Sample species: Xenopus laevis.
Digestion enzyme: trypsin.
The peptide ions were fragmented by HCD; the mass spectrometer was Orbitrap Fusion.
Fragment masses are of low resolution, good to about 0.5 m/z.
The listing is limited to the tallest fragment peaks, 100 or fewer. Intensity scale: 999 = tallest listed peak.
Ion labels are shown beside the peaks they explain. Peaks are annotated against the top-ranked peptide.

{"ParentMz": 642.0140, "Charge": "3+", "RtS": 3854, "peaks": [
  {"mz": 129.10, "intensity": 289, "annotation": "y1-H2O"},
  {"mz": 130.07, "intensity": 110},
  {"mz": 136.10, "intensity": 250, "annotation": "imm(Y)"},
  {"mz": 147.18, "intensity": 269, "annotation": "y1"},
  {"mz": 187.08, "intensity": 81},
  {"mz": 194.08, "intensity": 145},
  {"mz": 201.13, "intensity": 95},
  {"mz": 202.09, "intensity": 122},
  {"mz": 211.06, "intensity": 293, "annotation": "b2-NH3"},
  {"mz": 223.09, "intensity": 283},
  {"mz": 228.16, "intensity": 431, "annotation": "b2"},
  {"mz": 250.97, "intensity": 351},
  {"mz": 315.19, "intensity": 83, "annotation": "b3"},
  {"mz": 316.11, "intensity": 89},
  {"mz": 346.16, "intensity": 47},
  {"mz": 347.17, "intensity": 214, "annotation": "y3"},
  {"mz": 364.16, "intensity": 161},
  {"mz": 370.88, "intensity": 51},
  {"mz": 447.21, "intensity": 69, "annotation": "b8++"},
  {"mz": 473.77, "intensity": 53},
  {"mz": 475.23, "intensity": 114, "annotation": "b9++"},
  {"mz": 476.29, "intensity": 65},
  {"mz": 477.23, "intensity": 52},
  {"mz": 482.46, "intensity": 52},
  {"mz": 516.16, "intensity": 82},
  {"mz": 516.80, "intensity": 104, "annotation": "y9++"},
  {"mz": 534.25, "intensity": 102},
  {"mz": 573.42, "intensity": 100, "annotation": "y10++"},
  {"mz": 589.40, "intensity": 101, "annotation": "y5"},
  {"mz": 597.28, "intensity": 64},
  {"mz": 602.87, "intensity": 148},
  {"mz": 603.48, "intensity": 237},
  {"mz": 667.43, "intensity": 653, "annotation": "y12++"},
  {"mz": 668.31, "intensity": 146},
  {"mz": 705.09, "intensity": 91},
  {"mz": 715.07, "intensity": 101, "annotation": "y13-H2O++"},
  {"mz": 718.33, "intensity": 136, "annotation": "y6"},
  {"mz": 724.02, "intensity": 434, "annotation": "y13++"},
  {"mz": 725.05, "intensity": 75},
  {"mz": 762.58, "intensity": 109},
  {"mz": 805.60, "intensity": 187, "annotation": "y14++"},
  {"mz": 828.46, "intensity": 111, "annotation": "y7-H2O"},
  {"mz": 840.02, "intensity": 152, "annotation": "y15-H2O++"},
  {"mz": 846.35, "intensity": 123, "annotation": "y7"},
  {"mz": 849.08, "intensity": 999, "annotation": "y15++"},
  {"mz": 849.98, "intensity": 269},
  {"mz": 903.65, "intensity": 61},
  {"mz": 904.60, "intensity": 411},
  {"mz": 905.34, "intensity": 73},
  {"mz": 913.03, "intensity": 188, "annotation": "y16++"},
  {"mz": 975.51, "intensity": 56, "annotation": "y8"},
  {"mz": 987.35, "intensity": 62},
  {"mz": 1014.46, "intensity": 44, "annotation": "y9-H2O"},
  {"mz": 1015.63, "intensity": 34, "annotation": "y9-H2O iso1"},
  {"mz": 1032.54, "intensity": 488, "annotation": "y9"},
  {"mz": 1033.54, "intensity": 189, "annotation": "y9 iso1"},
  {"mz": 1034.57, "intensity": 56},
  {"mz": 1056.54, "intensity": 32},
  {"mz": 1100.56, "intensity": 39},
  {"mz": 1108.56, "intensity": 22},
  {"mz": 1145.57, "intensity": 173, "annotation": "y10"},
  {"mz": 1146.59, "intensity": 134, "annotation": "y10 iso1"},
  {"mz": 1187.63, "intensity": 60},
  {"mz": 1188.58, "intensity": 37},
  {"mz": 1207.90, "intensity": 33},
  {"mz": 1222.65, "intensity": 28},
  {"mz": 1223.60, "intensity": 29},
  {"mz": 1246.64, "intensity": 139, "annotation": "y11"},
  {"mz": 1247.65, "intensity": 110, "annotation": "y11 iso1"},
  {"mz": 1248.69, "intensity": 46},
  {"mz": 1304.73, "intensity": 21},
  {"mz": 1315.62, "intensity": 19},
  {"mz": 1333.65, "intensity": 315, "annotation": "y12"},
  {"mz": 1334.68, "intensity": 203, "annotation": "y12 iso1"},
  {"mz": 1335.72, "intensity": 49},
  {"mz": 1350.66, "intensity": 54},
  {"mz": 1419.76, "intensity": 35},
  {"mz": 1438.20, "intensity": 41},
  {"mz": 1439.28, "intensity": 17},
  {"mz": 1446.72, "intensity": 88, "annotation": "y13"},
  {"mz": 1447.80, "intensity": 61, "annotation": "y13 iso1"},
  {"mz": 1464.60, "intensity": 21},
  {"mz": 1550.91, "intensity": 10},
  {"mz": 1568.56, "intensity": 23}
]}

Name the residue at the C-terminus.
Lysine, symbol K.

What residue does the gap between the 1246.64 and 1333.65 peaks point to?
The step is 87.01; serine (S) has residue mass 87.03 and matches it.

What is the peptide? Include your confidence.
VQSYLSTLGEKELESLK [firm]

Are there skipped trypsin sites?
The missed-cleavage count is 1, with no cut after K11.